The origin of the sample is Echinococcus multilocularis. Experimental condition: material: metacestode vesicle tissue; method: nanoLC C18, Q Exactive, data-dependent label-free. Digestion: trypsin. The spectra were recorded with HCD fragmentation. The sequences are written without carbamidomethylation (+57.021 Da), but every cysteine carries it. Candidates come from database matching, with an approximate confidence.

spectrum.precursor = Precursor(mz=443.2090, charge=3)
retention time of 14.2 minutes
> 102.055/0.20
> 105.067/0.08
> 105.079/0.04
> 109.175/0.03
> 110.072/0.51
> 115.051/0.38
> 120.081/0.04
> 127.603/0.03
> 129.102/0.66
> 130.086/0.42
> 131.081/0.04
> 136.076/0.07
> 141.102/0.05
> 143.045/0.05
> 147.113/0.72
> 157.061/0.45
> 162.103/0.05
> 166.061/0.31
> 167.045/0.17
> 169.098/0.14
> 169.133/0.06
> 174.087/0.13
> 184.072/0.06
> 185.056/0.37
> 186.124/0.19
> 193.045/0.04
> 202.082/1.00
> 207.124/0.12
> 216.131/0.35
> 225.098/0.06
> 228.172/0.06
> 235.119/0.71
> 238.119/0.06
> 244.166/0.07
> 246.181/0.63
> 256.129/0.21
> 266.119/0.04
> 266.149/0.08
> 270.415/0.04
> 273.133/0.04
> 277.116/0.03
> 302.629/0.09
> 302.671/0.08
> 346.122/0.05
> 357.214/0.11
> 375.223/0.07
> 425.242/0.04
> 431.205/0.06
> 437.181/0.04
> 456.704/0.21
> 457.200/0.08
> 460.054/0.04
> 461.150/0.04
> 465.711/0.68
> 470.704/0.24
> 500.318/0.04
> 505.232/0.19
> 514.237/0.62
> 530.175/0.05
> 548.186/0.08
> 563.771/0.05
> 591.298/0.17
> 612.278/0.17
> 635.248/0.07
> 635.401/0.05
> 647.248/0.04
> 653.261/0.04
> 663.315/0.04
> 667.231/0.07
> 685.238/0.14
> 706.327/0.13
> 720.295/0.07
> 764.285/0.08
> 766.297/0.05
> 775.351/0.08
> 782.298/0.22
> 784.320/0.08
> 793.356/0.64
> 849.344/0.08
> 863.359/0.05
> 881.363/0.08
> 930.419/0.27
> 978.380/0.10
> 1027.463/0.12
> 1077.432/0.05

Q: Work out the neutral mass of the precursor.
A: Computed: 1326.605 Da. Method: (m/z − 1.00728) × 3.

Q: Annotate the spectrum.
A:
147.11: y1
246.18: y2
375.22: y3
591.30: y5
706.33: y6
793.36: y7
930.42: y8
465.71: y8++
1027.46: y9
514.24: y9++
563.77: y10++
202.08: b2
129.10: y1-H2O
130.09: y1-NH3
228.17: y2-H2O
357.21: y3-H2O
775.35: y7-H2O
456.70: y8-H2O++
457.20: y8-NH3++
505.23: y9-H2O++
612.28: y11-NH3++
184.07: b2-H2O
185.06: b2-NH3
720.30: b7-NH3
174.09: a2
207.12: internal-PH-CO
225.10: internal-HS
235.12: internal-PH
346.12: internal-SEE
461.15: internal-DSEE
102.06: imm(E)
110.07: imm(H)

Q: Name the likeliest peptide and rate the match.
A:
- SNVPHSDSEEVK, 99%

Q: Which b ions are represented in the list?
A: b2.

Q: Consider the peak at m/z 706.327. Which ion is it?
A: The peak at m/z 706.327 is assigned to y6, which represents the last 6 residues (DSEEVK), charge 1+.